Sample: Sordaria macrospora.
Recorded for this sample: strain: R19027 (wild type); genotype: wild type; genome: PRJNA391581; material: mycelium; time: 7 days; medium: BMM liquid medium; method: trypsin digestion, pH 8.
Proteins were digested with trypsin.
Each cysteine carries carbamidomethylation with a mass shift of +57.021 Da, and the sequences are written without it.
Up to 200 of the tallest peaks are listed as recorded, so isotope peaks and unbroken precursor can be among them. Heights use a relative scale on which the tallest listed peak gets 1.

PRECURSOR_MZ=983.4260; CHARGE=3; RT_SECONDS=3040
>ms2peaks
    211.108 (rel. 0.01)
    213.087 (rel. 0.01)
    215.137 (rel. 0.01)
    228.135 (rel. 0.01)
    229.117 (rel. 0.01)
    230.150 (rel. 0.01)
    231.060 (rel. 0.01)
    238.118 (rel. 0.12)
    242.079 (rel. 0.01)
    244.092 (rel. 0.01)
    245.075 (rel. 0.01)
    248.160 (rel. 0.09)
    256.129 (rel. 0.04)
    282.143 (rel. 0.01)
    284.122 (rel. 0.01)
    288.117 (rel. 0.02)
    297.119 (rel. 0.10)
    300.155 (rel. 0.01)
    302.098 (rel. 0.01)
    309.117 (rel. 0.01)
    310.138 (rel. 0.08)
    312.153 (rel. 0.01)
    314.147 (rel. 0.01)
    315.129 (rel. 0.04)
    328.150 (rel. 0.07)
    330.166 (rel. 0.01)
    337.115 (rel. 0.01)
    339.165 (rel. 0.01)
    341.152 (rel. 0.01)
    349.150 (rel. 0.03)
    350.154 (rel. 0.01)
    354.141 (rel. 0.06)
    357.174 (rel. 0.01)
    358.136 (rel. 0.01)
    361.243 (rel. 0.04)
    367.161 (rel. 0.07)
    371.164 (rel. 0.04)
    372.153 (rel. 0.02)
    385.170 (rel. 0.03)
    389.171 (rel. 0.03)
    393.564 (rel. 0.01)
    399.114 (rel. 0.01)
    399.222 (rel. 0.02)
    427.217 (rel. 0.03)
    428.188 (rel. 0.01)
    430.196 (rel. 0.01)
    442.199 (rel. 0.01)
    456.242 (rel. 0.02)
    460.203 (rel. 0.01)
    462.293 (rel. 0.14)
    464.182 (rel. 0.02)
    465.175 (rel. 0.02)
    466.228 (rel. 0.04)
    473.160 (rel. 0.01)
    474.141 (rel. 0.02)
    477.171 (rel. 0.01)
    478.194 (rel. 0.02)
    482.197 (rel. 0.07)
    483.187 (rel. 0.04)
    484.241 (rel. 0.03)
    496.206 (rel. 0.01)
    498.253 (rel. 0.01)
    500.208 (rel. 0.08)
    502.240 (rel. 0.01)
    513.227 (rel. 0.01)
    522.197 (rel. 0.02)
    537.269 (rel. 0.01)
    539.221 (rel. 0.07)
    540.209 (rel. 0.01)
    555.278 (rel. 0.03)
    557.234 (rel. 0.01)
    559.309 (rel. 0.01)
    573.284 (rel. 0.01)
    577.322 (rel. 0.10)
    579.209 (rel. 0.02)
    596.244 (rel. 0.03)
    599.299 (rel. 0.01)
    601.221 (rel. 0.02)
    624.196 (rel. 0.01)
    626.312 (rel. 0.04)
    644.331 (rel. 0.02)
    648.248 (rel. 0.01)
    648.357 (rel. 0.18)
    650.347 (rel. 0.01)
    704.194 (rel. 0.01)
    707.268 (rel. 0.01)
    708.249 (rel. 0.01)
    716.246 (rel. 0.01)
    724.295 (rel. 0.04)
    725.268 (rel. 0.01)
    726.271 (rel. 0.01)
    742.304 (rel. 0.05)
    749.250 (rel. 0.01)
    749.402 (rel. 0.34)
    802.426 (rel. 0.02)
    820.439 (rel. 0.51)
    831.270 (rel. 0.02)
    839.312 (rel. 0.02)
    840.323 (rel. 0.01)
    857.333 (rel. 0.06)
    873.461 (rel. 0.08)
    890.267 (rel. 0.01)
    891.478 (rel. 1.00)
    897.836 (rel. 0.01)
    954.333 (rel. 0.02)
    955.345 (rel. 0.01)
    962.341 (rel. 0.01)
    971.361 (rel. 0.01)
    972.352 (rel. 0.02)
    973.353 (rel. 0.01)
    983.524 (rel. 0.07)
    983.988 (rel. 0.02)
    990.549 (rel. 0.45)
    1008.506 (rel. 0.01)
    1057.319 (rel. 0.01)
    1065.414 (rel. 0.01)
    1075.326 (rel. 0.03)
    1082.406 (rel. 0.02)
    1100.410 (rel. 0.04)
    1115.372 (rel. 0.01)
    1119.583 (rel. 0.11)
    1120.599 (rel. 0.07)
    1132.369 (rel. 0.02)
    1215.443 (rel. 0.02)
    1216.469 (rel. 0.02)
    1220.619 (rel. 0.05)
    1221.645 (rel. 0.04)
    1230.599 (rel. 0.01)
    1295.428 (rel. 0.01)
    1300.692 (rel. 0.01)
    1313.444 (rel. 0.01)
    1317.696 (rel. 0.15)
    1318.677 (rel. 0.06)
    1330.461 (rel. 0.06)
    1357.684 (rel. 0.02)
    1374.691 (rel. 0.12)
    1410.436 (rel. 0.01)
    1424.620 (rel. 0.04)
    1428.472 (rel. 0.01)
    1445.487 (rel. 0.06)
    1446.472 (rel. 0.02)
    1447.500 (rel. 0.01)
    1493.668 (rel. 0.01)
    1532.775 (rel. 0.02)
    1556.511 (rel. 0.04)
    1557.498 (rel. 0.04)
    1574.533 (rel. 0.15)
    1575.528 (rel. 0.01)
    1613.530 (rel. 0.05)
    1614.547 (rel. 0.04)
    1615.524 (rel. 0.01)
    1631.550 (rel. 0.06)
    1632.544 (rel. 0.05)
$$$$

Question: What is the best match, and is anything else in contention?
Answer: EGQGQGGQDDQDDDEGPTEVAATADTLTK (0.99)

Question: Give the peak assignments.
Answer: 211.11 [internal-EV-18], 215.14 [internal-TL], 229.12 [internal-EV], 230.15 [y2-18], 231.06 [internal-DD], 238.12 [internal-GPT-18], 244.09 [internal-QD], 245.08 [internal-DE], 248.16 [y2], 256.13 [internal-GPT], 282.14 [internal-EVA-18], 284.12 [internal-EGP], 288.12 [internal-TAD], 297.12 [b3-18], 300.16 [internal-EVA], 302.10 [internal-DEG], 310.14 [internal-PTE-18], 312.15 [internal-TEV-18], 314.15 [internal-QGQ], 315.13 [b3], 328.15 [internal-PTE], 330.17 [internal-TEV], 354.14 [b4-18], 358.14 [internal-GGQD], 361.24 [y3], 371.16 [internal-GQGQ], 372.15 [b4], 385.17 [internal-EGPT], 427.22 [internal-PTEV], 462.29 [y4], 474.14 [internal-DDQD], 482.20 [b5-18], 483.19 [b5-17], 498.25 [internal-PTEVA], 500.21 [b5], 539.22 [b6-18], 540.21 [b6-17], 557.23 [b6], 559.31 [y5-18], 577.32 [y5], 596.24 [b7-18], 648.36 [y6], 650.35 [y13-18^2+], 724.30 [b8-18], 725.27 [b8-17], 726.27 [b8-17 13C], 742.30 [b8], 749.40 [y7], 802.43 [y8-18], 820.44 [y8], 839.31 [b9-18], 840.32 [b9-18 13C], 857.33 [b9], 873.46 [y9-18], 891.48 [y9], 954.33 [b10-18], 955.35 [b10-18 13C], 972.35 [b10], 973.35 [b10 13C], 990.55 [y10], 1082.41 [b11-18], 1100.41 [b11], 1119.58 [y11], 1215.44 [b12], 1220.62 [y12], 1313.44 [b13-17], 1317.70 [y13], 1330.46 [b13], 1357.68 [y14-17], 1374.69 [y14], 1428.47 [b14-17], 1445.49 [b14], 1556.51 [b15-18], 1557.50 [b15-17], 1574.53 [b15], 1575.53 [b15 13C], 1613.53 [b16-18], 1631.55 [b16], 1632.54 [b16 13C]

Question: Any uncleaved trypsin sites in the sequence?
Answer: None were missed.